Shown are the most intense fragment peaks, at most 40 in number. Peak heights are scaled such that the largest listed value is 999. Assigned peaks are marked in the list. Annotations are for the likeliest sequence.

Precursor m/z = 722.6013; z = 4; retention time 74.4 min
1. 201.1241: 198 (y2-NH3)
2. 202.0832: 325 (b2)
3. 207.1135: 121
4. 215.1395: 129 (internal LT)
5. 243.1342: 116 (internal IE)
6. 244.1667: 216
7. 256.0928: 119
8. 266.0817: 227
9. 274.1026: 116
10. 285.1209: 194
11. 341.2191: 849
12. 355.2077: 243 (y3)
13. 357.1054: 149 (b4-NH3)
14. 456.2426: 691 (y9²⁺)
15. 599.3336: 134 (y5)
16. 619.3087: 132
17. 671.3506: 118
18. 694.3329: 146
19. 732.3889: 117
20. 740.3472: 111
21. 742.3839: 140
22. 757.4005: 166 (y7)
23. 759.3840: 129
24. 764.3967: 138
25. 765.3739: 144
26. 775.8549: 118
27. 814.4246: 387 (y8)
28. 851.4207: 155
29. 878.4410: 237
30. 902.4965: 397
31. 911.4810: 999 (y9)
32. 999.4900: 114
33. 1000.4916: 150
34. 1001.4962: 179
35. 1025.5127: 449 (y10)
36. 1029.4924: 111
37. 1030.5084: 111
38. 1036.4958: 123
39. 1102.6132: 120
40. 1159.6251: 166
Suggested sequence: SNGDFDTALTHFTAAIEANPGSAMLHAK
Conf.: highly likely
PTMs: none; Theoretical neutral mass: 2886.3607 Da; Mass error: +5.3 ppm; Matched intensity: 44%; Backbone bonds with an ion: 7 of 27; Precursor neutral mass: 2886.376 Da; Stretches of unproven order: S1-N2, G3-A18, S22-A23, M24-L25, H26-K28

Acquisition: Proteolysis was carried out with trypsin. These are HCD spectra.